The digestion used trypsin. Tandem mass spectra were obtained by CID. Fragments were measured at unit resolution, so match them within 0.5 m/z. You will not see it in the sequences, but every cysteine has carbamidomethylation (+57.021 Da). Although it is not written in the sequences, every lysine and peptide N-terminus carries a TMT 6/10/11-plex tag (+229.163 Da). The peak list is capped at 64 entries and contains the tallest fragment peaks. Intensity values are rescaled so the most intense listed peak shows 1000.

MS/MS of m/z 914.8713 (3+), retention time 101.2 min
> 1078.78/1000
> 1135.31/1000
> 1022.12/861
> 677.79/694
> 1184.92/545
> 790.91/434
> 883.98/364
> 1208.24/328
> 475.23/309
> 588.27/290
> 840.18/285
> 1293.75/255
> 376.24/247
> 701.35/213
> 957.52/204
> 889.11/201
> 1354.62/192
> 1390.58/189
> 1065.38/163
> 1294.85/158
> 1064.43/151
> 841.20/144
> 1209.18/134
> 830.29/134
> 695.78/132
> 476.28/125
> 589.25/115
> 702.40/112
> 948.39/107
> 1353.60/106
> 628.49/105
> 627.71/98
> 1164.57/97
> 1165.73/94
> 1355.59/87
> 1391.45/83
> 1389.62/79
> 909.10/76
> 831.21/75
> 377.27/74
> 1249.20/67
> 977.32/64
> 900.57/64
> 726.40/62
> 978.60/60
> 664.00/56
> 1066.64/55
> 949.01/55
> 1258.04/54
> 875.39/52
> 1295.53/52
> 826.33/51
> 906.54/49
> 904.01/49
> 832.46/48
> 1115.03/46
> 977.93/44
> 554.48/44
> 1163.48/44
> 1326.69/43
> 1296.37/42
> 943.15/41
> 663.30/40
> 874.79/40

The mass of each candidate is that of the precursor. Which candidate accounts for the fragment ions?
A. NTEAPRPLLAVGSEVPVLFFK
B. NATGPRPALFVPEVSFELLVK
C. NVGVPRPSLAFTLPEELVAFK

Answer: B
Ion matches (b and y): 7 for A, 22 for B and 4 for C.

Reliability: 0.99
Interpreted peaks:
- y1, 376.24
- y1 isotope, 377.27
- y2, 475.23
- y2 isotope, 476.28
- b9^2, 554.48
- y3, 588.27
- y3 isotope, 589.25
- b10^2, 627.71
- b11^2, 677.79
- y10^2, 695.78
- y4, 701.35
- y4 isotope, 702.40
- b13^2, 790.91
- b6, 826.33
- y5, 830.29
- y5 isotope, 831.21
- b14^2, 840.18
- b15^2, 883.98
- b16-NH3^2 or b16-H2O^2, 948.39
- b16^2, 957.52
- y7, 1064.43
- y8, 1163.48
- y19^2, 1164.57
- b11, 1353.60
- y10, 1389.62